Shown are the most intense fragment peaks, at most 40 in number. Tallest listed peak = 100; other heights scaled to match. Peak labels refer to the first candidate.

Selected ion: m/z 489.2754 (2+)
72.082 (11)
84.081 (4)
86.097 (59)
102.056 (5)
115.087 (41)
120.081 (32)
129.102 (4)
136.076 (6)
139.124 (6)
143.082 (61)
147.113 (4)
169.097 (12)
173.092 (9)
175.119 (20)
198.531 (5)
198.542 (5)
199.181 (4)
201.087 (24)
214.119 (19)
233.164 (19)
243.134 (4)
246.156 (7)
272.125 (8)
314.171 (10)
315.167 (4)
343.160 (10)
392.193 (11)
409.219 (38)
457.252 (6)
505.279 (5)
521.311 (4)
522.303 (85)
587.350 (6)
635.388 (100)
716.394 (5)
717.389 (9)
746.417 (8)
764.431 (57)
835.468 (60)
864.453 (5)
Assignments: 175.119: y1, 246.156: y2, 409.219: y3, 522.303: y4, 635.388: y5, 764.431: y6, 835.468: y7, 143.082: b2, 214.119: b3, 343.160: b4, 392.193: y3-NH3, 505.279: y4-NH3, 746.417: y6-H2O, 115.087: a2, 315.167: a4, 173.092: AE-CO internal, 201.087: AE internal, 243.134: EI internal, 272.125: AAE internal, 314.171: AEI internal, 86.097: imm L/I, 102.056: imm E, 136.076: imm Y
Likeliest peptide: AAAEILYAR
How sure: 99%
Elemental formula: C44H72N12O13 | Monoisotopic mass: 976.5342 Da | Error: +2.1 ppm | Bonds covered: 7 of 8 | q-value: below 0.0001

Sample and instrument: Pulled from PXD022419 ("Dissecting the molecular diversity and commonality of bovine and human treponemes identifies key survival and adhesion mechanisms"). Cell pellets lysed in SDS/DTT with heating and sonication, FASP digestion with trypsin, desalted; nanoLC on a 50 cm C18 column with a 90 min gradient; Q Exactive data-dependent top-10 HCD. Conditions of this sample: organism: Treponema phagedenis; material: cell pellet. Digestion of the proteins employed trypsin. Note that the instrument was Q Exactive.